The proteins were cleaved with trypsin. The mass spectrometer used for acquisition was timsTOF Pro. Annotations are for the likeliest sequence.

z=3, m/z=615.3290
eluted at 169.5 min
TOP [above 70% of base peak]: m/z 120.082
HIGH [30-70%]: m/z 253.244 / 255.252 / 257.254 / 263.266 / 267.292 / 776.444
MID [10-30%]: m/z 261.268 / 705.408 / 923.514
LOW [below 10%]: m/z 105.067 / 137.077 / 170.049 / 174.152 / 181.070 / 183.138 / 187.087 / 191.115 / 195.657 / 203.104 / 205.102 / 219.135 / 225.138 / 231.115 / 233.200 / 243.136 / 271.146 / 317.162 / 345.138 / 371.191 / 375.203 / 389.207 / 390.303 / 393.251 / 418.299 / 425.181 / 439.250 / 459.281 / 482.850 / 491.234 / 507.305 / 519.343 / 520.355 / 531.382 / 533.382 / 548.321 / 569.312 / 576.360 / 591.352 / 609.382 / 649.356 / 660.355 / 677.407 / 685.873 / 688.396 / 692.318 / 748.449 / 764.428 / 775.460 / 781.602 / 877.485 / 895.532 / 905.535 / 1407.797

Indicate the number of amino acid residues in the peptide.
14 residues in total.

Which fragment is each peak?
120.082 -> immonium F, 776.444 -> b5, 705.408 -> b4, 923.514 -> b6, 576.360 -> b3, 519.343 -> b2, 371.191 -> y3-H2O, 418.299 -> b1, 389.207 -> y3, 345.138 -> int(SQE), 748.449 -> a5, 243.136 -> y2-H2O, 390.303 -> a1, 375.203 -> int(FVQ)

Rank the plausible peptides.
(+304.21)-ITGEAFVQFASQEL - 0.99

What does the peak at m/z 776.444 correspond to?
Assignment for m/z 776.444: b5, i.e. the first 5 residues (ITGEA), charge 1+.

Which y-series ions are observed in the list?
y3.

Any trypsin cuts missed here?
Zero.